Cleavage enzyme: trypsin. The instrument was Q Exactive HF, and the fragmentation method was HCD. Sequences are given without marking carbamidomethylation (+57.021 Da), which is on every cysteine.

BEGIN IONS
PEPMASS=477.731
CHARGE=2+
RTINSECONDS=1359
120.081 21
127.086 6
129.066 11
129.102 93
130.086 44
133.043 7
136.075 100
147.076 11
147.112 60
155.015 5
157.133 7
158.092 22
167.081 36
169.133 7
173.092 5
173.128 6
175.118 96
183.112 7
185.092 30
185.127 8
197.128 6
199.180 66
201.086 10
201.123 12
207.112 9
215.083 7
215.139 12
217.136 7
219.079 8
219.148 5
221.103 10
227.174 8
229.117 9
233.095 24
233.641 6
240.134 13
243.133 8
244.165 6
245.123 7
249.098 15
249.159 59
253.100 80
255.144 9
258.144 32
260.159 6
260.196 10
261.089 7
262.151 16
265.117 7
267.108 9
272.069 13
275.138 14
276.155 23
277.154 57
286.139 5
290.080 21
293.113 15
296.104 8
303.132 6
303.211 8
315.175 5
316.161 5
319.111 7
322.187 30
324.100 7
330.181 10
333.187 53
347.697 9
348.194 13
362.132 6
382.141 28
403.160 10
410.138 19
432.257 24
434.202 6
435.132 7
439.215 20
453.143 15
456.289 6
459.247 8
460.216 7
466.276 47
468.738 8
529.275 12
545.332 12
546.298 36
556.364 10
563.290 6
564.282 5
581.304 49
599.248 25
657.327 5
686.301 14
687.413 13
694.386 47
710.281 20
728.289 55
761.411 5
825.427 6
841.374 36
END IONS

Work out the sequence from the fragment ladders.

The precursor ion at m/z 477.731 carries charge 2+, so its neutral mass is 953.447 Da.

We read the y series from the C-terminus, starting from water plus a proton (19.018):
y1 147.112: +128.094 = K
y2 276.155: +129.043 = E
y3 439.215: +163.060 = Y
y4 599.248: +160.033 = C(+57.02)
y5 728.289: +129.041 = E
y6 841.374: +113.085 = L/I
What remains between the final y ion and the whole peptide (MH+)? 113.08 = L/I

The peptide that matches is IIECYEK, with a calculated mass of 953.453 Da. The mass differences alone cannot distinguish L from I.

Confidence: 0.99
Ions assigned: 129.102 [y1-H2O]; 130.086 [y1-NH3]; 133.043 [immonium C(cam)]; 136.075 [immonium Y]; 147.112 [y1]; 199.180 [a2]; 227.174 [b2]; 258.144 [y2-H2O]; 276.155 [y2]; 435.132 [int. ECY-H2O]; 439.215 [y3]; 453.143 [int. ECY]; 599.248 [y4]; 710.281 [y5-H2O]; 728.289 [y5]; 841.374 [y6]